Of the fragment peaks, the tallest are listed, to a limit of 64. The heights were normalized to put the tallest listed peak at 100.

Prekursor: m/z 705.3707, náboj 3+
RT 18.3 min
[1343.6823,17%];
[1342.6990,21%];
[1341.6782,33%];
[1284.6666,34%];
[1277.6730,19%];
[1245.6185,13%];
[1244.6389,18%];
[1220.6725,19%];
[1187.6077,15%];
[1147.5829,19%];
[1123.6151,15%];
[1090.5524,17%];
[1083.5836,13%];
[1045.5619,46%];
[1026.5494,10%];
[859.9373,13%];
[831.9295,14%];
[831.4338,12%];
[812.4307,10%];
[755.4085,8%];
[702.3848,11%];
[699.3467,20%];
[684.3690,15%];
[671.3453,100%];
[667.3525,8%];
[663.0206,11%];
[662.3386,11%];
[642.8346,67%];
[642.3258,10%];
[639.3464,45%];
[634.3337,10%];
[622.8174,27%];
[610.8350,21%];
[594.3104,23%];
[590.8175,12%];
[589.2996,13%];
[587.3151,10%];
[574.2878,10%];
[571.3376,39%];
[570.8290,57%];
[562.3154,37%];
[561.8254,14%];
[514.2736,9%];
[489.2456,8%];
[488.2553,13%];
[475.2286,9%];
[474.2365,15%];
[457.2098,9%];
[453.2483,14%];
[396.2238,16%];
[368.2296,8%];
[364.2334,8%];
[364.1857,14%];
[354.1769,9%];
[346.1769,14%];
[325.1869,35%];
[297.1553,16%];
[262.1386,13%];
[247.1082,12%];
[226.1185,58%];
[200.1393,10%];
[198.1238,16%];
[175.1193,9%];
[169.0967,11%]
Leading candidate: APQVYTIPPPKEQM(+15.99)AK(+57.02)DK
Confidence: speculative
Other candidates: APQVYTIPPPK(+57.02)EQM(+15.99)AKDK - speculative; APQVYTIPPPKE(+57.02)QM(+15.99)AKDK - speculative
Same sequence; the site is what is uncertain.
Observed mass: 2113.090 Da
Ion assignments (top candidate): 169.0967 is b2, 262.1386 is y2, 297.1553 is b3, 325.1869 is internal PQV, 346.1769 is internal VYT-H2O, 364.1857 is internal VYT, 368.2296 is a4, 396.2238 is b4, 574.2878 is y9²⁺, 589.2996 is internal PQVYT, 590.8175 is y10-CH4SO²⁺, 622.8174 is y10²⁺, 639.3464 is y11-CH4SO²⁺, 642.3258 is b6-H2O, 662.3386 is y11-H2O²⁺, 671.3453 is y11²⁺, 702.3848 is internal PQVYTI, 755.4085 is b7-H2O, 859.9373 is y14²⁺, 1083.5836 is y9-CH4SO, 1147.5829 is y9, 1244.6389 is y10, 1341.6782 is y11

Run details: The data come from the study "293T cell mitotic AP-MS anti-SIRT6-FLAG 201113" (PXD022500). The sample originates from Homo sapiens. The sample: strain: HEK293T; material: cells; treatment: paclitaxel (mitotic arrest); time: mitosis; medium: DMEM with 10% fetal bovine serum; extract: anti-FLAG immunoprecipitation, in-gel digest. The peptides come from proteins digested with trypsin. Spectra were recorded on Q Exactive HF using HCD fragmentation.